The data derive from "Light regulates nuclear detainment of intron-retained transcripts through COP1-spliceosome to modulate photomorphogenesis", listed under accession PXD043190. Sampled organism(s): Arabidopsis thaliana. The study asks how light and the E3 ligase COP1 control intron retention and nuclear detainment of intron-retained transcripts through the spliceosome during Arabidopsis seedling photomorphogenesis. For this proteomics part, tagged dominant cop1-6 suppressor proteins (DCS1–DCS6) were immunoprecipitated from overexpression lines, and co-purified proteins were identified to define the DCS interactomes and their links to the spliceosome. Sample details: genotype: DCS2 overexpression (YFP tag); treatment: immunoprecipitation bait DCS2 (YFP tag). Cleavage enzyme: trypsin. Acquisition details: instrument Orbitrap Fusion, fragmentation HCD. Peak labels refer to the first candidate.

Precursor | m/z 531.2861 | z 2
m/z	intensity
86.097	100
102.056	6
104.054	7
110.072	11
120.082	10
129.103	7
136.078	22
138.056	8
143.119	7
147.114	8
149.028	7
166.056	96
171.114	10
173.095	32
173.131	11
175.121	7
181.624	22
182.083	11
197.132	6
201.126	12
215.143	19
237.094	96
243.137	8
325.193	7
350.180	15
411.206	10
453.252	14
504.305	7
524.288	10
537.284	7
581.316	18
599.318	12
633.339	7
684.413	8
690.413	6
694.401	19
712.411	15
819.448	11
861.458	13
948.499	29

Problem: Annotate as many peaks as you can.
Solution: {"166.056": "y1 +M(+15.99)", "237.094": "y2 +A", "350.180": "y3 +I", "948.499": "y11", "171.114": "b2 +LG", "599.318": "b8", "712.411": "b9 +I", "102.056": "y1-64", "173.095": "y2-64", "453.252": "b6-18", "524.288": "b7-18", "581.316": "b8-18", "694.401": "b9-18", "143.119": "a2", "684.413": "a9", "86.097": "L/I immonium", "104.054": "M immonium"}

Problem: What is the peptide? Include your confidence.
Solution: LGAGATAGIIAM(+15.99)
Estimated probability: 0.99

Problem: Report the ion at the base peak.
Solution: The peak at m/z 86.097 comes from L/I immonium, that is, the immonium ion of leucine or isoleucine.

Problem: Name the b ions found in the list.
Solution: b2, b8 and b9.